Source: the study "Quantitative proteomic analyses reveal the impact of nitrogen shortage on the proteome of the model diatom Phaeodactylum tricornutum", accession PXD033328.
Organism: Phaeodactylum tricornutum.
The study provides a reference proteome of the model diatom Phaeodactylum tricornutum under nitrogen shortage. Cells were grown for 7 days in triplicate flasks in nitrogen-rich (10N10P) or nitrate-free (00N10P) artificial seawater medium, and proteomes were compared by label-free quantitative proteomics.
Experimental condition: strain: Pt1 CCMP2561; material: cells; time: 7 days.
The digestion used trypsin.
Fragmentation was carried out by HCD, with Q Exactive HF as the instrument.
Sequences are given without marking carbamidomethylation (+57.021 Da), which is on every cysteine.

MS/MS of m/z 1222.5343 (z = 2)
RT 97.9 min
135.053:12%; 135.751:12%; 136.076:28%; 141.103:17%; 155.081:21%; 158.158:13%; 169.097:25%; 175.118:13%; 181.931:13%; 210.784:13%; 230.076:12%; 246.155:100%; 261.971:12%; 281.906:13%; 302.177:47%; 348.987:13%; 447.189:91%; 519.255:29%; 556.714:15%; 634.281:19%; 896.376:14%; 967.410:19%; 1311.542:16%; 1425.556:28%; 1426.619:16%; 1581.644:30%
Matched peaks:
ion	m/z
y1	175.118
y2	246.155
y5	519.255
y6	634.281
y8	896.376
y9	967.410
y13	1425.556
y15	1581.644
b2	155.081
internal-PA-CO	141.103
internal-PA	169.097
internal-PAYD	447.189
immonium Y	136.076
Top candidate: GPYPAYDVGVDVEDAFDDSADAR [good]
Chemical formula: C106H150N26O41; Calculated monoisotopic mass: 2443.0452 Da; Error: +3.6 ppm; Bond coverage: 9 of 22; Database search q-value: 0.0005; Species: Phaeodactylum tricornutum; Neutral mass: 2443.054 Da; Stretches of unproven order: G1-P2, Y3-V8, G9-V10, D11-D14, F16-D17, S19-D21